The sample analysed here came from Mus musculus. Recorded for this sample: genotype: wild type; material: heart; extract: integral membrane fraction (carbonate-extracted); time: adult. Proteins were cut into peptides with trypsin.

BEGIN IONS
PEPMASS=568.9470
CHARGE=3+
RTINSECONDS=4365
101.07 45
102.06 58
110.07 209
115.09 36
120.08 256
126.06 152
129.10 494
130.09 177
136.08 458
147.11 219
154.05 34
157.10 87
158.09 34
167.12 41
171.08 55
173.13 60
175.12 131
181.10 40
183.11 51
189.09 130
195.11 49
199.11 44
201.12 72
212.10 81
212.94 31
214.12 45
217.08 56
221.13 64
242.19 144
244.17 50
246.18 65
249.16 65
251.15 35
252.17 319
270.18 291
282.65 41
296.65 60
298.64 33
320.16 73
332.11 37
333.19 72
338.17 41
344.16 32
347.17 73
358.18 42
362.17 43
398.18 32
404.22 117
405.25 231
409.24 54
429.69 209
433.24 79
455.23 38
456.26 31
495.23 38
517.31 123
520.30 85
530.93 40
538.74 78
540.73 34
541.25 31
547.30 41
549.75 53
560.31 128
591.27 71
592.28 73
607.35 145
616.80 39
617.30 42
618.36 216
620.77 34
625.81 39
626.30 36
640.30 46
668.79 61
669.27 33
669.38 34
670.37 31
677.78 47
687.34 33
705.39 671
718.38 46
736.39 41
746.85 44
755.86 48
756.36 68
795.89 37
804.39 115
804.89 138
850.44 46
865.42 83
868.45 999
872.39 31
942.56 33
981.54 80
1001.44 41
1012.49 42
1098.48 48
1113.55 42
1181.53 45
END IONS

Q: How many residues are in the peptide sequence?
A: Length: 14 residues.

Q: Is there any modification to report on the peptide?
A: The answer is no.

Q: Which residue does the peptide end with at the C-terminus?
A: K, lysine.

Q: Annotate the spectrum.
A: y1 = 147.11 | y2 = 246.18 | y3 = 409.24 | y5 = 607.35 | y6 = 736.39 | y7 = 865.42 | y8 = 1012.49 | y9 = 1113.55 | y10^2 = 625.81 | y12^2 = 755.86 | y13^2 = 804.39 | b2 = 195.11 | b4 = 455.23 | b5 = 592.28 | b5^2 = 296.65 | b6^2 = 347.17 | b9 = 1098.48 | b9^2 = 549.75 | y1-H2O = 129.10 | y1-NH3 = 130.09 | y6-H2O = 718.38 | y10-H2O^2 = 616.80 | y10-NH3^2 = 617.30 | y12-H2O^2 = 746.85 | y13-NH3^2 = 795.89 | b6-H2O^2 = 338.17 | b9-H2O^2 = 540.73 | a2 = 167.12 | int. PTY-H2O = 344.16 | int. PPY = 358.18 | int. PTY = 362.17 | int. PYH = 398.18 | E immonium = 102.06 | H immonium = 110.07 | F immonium = 120.08 | Y immonium = 136.08 | y12^2 iso1 = 756.36 | y13^2 iso1 = 804.89

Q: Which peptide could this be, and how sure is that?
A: PPPYHTFEEPTYVK
Chance of being right: 0.99
Not ruled out: nothing close

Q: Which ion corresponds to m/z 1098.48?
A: Ion: b9. m/z: 1098.48. Corresponds to the first 9 residues (PPPYHTFEE), charge 1+.

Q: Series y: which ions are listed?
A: y1, y2, y3, y5, y6, y7, y8, y9, y10, y12 and y13.